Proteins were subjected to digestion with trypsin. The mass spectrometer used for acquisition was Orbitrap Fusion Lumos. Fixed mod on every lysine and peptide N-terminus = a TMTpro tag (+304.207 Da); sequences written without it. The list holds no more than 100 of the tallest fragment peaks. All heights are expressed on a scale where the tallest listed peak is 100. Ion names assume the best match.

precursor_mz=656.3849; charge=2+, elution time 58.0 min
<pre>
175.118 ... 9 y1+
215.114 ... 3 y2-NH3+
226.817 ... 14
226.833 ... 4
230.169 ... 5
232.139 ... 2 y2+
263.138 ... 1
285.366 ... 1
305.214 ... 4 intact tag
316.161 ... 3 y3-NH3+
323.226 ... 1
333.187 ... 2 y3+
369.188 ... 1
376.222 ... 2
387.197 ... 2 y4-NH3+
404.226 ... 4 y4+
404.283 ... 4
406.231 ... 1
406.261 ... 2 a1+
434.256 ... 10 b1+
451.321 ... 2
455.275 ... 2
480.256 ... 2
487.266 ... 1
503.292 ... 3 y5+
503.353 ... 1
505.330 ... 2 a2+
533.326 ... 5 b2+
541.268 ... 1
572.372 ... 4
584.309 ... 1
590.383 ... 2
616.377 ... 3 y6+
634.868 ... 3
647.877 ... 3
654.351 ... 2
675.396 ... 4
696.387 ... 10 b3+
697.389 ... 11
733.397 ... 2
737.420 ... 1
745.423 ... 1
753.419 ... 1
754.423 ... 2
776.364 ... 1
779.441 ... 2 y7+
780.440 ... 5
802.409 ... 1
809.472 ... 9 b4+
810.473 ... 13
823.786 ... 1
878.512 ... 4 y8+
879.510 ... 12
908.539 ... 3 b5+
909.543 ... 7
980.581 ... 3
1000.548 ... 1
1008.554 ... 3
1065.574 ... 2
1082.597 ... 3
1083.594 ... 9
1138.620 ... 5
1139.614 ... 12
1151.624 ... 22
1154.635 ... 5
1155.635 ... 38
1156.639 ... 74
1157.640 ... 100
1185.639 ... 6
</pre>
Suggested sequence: EVYIVATGR
Probability correct: 99%
Modifications: only the fixed ones
Calculated monoisotopic mass: 1310.7519 Da
Explained intensity: 16%
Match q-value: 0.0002
Order not fixed by the main ion series: none